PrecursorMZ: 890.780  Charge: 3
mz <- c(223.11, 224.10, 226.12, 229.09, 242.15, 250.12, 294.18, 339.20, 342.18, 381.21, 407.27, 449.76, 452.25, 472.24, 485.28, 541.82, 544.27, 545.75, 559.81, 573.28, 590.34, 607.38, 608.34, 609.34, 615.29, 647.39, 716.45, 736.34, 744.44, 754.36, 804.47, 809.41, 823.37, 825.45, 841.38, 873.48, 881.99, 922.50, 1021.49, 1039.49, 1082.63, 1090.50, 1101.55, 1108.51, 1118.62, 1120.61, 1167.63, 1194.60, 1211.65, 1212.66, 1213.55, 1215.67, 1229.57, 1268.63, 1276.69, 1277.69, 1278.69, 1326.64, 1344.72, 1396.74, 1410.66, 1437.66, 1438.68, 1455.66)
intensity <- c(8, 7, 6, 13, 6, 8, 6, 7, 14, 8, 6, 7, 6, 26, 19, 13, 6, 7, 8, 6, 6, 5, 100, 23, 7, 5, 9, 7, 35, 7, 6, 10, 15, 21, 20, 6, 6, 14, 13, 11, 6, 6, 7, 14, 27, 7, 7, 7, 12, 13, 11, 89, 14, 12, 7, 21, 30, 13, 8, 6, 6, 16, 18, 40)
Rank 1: EPHLNYSPTC[Propionamide]LEPPVLSIHPGAID, 40%
Observed mass: 2669.318 Da
Fragment matches:
mz,ion
226.12,int(PGA)
242.15,int(GAI)
294.18,int(PPV)
339.20,int(PGAI)
407.27,int(PPVL)
472.24,y5
559.81,y11++
573.28,b5-H2O
607.38,int(PPVLSI)
608.34,y12++
647.39,int(PVLSIH)
736.34,b6-H2O
809.41,y8
823.37,b7-H2O
841.38,b7
922.50,y9
1039.49,b9
1118.62,y11
1215.67,y12
1344.72,y13
1437.66,b12-H2O
1455.66,b12

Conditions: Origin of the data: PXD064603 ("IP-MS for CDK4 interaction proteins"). Sample species: Homo sapiens. Cleaved with trypsin. Fragmentation by HCD; spectra measured on Orbitrap Fusion Lumos.